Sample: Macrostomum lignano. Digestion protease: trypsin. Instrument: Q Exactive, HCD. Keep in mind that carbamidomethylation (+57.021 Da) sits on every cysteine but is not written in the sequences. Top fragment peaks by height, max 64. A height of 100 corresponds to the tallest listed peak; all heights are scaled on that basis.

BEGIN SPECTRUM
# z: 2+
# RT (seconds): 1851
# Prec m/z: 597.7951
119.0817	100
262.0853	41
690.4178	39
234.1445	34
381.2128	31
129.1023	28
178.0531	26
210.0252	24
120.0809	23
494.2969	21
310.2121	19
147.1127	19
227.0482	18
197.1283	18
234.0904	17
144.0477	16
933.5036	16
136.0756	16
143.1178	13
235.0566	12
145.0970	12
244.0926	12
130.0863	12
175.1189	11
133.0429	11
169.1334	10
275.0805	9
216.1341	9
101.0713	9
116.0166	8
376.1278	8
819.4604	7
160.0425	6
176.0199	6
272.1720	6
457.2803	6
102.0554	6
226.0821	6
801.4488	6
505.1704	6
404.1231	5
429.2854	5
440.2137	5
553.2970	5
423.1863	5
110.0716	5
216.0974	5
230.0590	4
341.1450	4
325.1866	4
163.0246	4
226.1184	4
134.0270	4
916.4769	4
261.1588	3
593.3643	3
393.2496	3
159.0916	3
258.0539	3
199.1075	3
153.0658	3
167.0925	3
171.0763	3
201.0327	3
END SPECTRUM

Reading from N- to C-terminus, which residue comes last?
K, lysine.

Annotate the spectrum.
262.0853 b2, 690.4178 y6, 234.1445 y2, 381.2128 y3, 129.1023 y1-H2O, 120.0809 immonium F, 494.2969 y4, 310.2121 int. PVL, 147.1127 y1, 234.0904 a2, 933.5036 y8, 130.0863 y1-NH3, 133.0429 immonium C(cam), 216.1341 y2-H2O, 376.1278 b3, 819.4604 y7, 457.2803 int. PVLF, 102.0554 immonium E, 801.4488 y7-H2O, 505.1704 b4, 404.1231 int. CNE, 440.2137 int. NEPV, 341.1450 int. NEP, 916.4769 y8-NH3, 593.3643 y5

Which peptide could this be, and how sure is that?
TCNEPVLFSK [99%]

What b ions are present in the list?
b2, b3 and b4.

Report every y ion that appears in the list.
y1, y2, y3, y4, y5, y6, y7 and y8.

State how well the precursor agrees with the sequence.
Using the theoretical m/z of 597.7948, one obtains an error of +0.5 ppm.